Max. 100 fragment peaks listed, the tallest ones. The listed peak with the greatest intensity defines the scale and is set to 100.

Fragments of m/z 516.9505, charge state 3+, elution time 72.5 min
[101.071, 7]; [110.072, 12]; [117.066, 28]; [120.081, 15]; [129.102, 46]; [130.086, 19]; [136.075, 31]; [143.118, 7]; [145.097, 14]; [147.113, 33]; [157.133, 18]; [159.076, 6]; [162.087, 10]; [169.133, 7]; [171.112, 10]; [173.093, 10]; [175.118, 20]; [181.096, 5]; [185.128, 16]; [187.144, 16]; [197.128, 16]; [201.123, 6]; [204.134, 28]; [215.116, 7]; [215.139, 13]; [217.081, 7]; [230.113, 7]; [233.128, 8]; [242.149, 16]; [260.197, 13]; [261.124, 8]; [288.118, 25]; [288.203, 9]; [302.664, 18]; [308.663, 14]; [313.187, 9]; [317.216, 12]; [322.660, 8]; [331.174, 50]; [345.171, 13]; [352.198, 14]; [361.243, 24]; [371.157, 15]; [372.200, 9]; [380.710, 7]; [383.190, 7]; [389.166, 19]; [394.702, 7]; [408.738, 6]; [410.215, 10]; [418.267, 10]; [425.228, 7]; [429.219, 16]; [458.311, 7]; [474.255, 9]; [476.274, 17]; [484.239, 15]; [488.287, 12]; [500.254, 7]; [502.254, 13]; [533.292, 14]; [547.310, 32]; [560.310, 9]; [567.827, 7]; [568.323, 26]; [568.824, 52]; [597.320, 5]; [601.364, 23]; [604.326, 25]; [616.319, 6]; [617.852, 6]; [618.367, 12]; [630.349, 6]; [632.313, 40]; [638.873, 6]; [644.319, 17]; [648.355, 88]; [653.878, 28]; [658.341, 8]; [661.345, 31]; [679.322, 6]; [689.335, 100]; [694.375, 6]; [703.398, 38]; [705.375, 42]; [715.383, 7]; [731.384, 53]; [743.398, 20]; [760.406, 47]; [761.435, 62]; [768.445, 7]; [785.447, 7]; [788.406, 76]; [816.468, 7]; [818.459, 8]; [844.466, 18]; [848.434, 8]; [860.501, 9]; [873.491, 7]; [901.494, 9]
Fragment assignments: 101.071 = imm(Q), 117.066 = a1+, 129.102 = y1-H2O+, 130.086 = y1-NH3+, 136.075 = imm(Y), 147.113 = y1+, 215.116 = b3++, 260.197 = y2+, 288.118 = int. TAD, 345.171 = b5++, 361.243 = y3+, 389.166 = int. TADT, 394.702 = b6++, 429.219 = b3+, 476.274 = y4+, 547.310 = y5+, 630.349 = y6-H2O+, 638.873 = y11++, 648.355 = y6+, 661.345 = a5+, 689.335 = b5+, 694.375 = y12-NH3++, 760.406 = a6+, 761.435 = y7+, 788.406 = b6+, 860.501 = y8+, 873.491 = a7+, 901.494 = b7+
First choice: [+57.0215]-SQRPYVLTADTLK
How sure: leaning
Precursor neutral mass: 1547.830 Da

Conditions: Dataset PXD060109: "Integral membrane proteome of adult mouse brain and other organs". Taxonomy: Mus musculus. Enzymatic digestion was performed using trypsin.